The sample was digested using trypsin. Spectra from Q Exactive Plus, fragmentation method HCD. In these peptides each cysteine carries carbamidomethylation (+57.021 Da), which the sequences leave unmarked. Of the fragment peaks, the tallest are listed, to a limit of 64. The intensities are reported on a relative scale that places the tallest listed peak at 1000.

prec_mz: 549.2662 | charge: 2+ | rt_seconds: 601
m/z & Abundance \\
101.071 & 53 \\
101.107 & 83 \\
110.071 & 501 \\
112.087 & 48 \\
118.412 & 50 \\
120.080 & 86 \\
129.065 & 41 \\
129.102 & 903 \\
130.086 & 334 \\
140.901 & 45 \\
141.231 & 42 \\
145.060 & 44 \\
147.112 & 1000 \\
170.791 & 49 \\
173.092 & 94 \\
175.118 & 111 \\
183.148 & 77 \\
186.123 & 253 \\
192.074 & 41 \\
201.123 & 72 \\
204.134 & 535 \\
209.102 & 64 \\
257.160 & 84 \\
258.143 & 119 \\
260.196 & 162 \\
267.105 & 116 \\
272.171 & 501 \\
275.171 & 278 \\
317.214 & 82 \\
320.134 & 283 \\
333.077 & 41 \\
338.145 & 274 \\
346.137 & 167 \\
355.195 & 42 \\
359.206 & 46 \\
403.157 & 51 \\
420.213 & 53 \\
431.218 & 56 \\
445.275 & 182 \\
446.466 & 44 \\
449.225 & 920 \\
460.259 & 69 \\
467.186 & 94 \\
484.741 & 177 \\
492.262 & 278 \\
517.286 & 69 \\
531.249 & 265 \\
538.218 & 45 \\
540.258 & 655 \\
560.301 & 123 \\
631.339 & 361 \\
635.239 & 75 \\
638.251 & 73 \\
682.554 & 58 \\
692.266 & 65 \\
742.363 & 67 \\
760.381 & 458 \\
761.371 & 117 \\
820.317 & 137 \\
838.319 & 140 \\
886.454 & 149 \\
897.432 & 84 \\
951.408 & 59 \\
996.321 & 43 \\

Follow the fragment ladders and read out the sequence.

Charge 2+ and m/z 549.2662 put the neutral mass of the precursor at 1096.518 Da.

Reading the y ions from the C-terminus, with water plus a proton (19.018) as the start:
y1 147.112: +128.094 = K
y2 260.196: +113.084 = L/I
y3 317.214: +57.018 = G
y 445.275: +128.061 = a gap that fits Q, or A + G (order open)
y 560.301: +115.026 = D
y 631.339: +71.038 = A
y 760.381: +129.042 = E
y 897.432: +137.051 = H
Subtracting the last y ion from MH+: 200.09 = a gap that fits A + E (order open)

b fragments, read from the N-terminus, starting with one proton (1.007):
b 338.145: +337.138 = an open gap
b 467.186: +129.041 = E
b 538.218: +71.032 = A
b 838.319: +300.101 = an open gap
b 951.408: +113.089 = L/I
Difference between MH+ less water and the last b ion: 128.11 = K

Together the steps give <gap 200.09>HEAD<gap 128.061>GLK, with each open stretch written as its mass. Each L may be isoleucine.

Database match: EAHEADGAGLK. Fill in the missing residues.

200.09 Da is EA, whose residues add up to 200.080.
128.061 Da is GA, whose residues add up to 128.059.
The whole peptide comes to 1096.515 Da, against 1096.518 measured.

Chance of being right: 99%
Matched peaks:
147.112 → y1+ +K
260.196 → y2+ +L
317.214 → y3+ +G
445.275 → y5+ +GA
560.301 → y6+ +D
631.339 → y7+ +A
760.381 → y8+ +E
897.432 → y9+ +H
449.225 → y9++
484.741 → y10++ +A
338.145 → b3+ +EAH
467.186 → b4+ +E
538.218 → b5+ +A
838.319 → b9+
951.408 → b10+ +L
129.102 → y1-H2O+
130.086 → y1-NH3+
742.363 → y8-H2O+
320.134 → b3-H2O+
635.239 → b6-H2O+
692.266 → b7-H2O+
820.317 → b9-H2O+
173.092 → a2+
540.258 → prec-H2O++
101.071 → int. GA-CO
129.065 → int. GA
209.102 → int. AH
267.105 → int. HE
101.107 → imm K
110.071 → imm H